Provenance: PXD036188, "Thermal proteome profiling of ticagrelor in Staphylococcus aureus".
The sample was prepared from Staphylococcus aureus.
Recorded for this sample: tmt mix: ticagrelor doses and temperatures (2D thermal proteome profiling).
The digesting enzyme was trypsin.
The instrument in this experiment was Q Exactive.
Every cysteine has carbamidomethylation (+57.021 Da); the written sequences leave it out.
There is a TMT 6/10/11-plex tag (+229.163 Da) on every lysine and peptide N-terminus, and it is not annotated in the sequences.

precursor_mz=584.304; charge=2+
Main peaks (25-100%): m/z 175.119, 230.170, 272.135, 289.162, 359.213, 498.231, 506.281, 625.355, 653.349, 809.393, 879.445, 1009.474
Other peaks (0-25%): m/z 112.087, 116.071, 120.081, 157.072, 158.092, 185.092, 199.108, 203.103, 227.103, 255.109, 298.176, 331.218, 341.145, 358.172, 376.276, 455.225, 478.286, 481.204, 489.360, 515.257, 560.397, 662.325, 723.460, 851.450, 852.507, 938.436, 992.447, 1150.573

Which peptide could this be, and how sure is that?
1. EFFPENR [99%]

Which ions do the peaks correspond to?
175.119  y(1)
289.162  y(2)
515.257  y(4)
662.325  y(5)
809.393  y(6)
359.213  b(1)
506.281  b(2)
653.349  b(3)
879.445  b(5)
158.092  y(1)-NH3
272.135  y(2)-NH3
498.231  y(4)-NH3
331.218  a(1)
478.286  a(2)
625.355  a(3)
851.450  a(5)
199.108  int. PE-CO
227.103  int. PE
341.145  int. PEN
112.087  Imm-R-NH3
120.081  Imm-F
230.170  whole tag

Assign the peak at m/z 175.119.
You are looking at y(1) at m/z 175.119, which corresponds to the last residue (R), charge 1+.

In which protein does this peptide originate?
UvrABC system protein B (uvrB, P67424), residues 83 to 89.

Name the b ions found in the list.
b1, b2, b3 and b5.